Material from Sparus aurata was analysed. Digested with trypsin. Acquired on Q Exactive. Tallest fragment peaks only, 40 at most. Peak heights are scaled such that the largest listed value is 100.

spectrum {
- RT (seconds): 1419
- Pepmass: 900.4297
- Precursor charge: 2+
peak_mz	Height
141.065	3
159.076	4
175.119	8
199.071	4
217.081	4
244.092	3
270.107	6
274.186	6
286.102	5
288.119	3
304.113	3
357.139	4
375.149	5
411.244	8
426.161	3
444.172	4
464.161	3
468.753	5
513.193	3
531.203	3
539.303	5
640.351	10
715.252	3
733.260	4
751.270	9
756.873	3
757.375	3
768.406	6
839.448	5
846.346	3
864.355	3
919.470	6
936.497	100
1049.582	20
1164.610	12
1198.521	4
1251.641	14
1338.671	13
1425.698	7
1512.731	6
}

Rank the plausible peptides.
ASESSSSDLPAQTQHVR
Assignment confidence: secure, 99%

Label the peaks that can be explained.
  141.065 b2-H2O
  159.076 b2
  175.119 y1
  199.071 int SE-H2O
  217.081 int SE
  270.107 b3-H2O
  274.186 y2
  286.102 int SES-H2O
  288.119 b3
  304.113 int SES
  357.139 b4-H2O
  375.149 b4
  411.244 y3
  444.172 b5-H2O
  468.753 y8++
  531.203 b6-H2O
  539.303 y4
  640.351 y5
  733.260 b8-H2O
  751.270 b8
  756.873 y14++
  757.375 y14++ isotope
  768.406 y6
  839.448 y7
  846.346 b9-H2O
  864.355 b9
  919.470 y8-NH3
  936.497 y8
  1049.582 y9
  1164.610 y10
  1251.641 y11
  1338.671 y12
  1425.698 y13
  1512.731 y14

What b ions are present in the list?
b2, b3, b4, b8 and b9.

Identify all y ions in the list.
y1, y2, y3, y4, y5, y6, y7, y8, y9, y10, y11, y12, y13 and y14.

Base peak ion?
m/z 936.497 is identified as y8, representing the last 8 residues (PAQTQHVR), charge 1+.

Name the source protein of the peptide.
Beta/gamma crystallin 'Greek key' domain-containing protein (A0A671WJC7), residues 408 to 424.